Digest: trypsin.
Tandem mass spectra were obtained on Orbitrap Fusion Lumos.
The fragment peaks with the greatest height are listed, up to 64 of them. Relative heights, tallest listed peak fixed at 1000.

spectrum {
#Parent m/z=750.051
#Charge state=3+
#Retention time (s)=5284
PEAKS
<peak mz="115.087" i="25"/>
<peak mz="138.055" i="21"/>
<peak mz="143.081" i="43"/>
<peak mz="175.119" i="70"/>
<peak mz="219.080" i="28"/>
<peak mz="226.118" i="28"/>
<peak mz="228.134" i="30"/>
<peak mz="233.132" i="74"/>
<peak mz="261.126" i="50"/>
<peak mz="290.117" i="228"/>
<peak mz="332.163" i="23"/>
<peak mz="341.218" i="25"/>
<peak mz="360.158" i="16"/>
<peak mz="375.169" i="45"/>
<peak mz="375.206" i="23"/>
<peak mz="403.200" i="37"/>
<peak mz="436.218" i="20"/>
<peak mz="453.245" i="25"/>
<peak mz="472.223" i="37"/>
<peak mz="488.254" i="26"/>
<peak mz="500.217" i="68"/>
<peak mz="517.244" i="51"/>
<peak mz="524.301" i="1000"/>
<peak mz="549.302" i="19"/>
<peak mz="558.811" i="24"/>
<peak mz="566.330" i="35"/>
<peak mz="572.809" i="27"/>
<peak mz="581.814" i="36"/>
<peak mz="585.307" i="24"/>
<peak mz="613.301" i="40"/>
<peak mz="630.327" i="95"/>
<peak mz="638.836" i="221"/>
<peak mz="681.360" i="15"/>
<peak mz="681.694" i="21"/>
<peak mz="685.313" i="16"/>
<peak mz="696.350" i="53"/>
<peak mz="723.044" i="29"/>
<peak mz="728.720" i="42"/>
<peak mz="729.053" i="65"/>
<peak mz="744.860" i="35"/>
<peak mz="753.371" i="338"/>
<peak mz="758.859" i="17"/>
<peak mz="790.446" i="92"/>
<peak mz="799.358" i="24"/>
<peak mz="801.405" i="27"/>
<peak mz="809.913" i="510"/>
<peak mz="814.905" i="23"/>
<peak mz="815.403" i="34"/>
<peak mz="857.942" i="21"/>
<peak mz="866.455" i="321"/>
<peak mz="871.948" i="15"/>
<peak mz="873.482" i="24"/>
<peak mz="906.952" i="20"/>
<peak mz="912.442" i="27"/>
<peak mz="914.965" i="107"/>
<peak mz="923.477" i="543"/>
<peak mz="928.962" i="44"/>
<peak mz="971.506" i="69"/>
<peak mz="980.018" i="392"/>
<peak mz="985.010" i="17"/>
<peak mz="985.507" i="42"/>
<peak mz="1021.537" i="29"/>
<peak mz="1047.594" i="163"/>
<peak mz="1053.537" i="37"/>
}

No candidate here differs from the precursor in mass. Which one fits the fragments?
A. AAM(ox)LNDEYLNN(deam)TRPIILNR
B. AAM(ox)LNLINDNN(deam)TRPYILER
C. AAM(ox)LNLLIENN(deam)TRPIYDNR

Choice B, AAM(ox)LNLINDNN(deam)TRPYILER. In terms of matched b and y ions, the counts are 9 for A, 18 for B and 12 for C.

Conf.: 99%
Fragment ions: a2 = 115.09 | b2 = 143.08 | y1 = 175.12 | internal-AM(ox) = 219.08 | b3-CH4SO = 226.12 | internal-LN = 228.13 | internal-M(ox)L-CO = 233.13 | internal-M(ox)L = 261.13 | b3 = 290.12 | internal-AM(ox)L = 332.16 | internal-LNL = 341.22 | internal-M(ox)LN = 375.17 | a4 = 375.21 | b4 = 403.20 | b5-CH4SO = 453.25 | internal-M(ox)LNL = 488.25 | b5-NH3 = 500.22 | b5 = 517.24 | y8²⁺ = 524.30 | b6-CH4SO = 566.33 | y9-H2O²⁺ = 572.81 | y9²⁺ = 581.81 | b6-NH3 = 613.30 | b6 = 630.33 | y10²⁺ = 638.84 | y11²⁺ = 696.35 | precursor-CH4SO³⁺ = 728.72 | precursor-CH4SO³⁺ isotope = 729.05 | y12-NH3²⁺ = 744.86 | y12²⁺ = 753.37 | y6 = 790.45 | y13-NH3²⁺ = 801.41 | y13²⁺ = 809.91 | y14-NH3²⁺ = 857.94 | y14²⁺ = 866.46 | y15-NH3²⁺ = 914.97 | y15²⁺ = 923.48 | y16-NH3²⁺ = 971.51 | y16²⁺ = 980.02 | y17-CH4SO²⁺ = 1021.54 | y8 = 1047.59 | y17²⁺ = 1053.54